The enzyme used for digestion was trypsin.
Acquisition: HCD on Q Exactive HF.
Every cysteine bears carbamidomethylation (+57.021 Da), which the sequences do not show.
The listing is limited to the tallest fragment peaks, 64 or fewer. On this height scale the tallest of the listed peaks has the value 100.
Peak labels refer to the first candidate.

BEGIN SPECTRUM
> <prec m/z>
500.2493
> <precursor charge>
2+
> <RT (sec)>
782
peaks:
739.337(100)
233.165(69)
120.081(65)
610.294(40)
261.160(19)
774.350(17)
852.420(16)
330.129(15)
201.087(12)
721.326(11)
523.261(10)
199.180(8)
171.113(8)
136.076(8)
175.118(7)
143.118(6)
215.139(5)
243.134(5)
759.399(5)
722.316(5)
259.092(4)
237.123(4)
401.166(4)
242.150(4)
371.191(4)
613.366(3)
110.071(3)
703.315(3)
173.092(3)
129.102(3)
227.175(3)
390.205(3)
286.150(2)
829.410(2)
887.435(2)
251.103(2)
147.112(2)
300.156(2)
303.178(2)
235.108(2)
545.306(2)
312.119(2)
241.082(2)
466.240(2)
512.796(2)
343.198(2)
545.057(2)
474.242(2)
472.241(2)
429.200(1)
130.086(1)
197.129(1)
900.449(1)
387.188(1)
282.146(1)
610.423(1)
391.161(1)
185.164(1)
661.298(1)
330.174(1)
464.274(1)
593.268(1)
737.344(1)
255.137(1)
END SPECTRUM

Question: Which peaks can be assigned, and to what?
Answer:
120.081 F immonium
136.076 Y immonium
175.118 y1
215.139 int LE-CO
233.165 a2
243.134 int LE
261.160 b2
286.150 y2-NH3
303.178 y2
387.188 int LESG
390.205 b3
466.240 y3
523.261 y4
593.268 y5-NH3
610.294 y5
721.326 y6-H2O
722.316 y6-NH3
739.337 y6
852.420 y7

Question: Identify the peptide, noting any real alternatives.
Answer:
- FLESGYQR, 0.99

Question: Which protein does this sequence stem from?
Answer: Alpha-2-macroglobulin-like (LOC118299546, A0A8D3B198), residues 1009 to 1016 (other genes whose proteins hold it: 2).

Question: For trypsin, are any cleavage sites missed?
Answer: None were missed.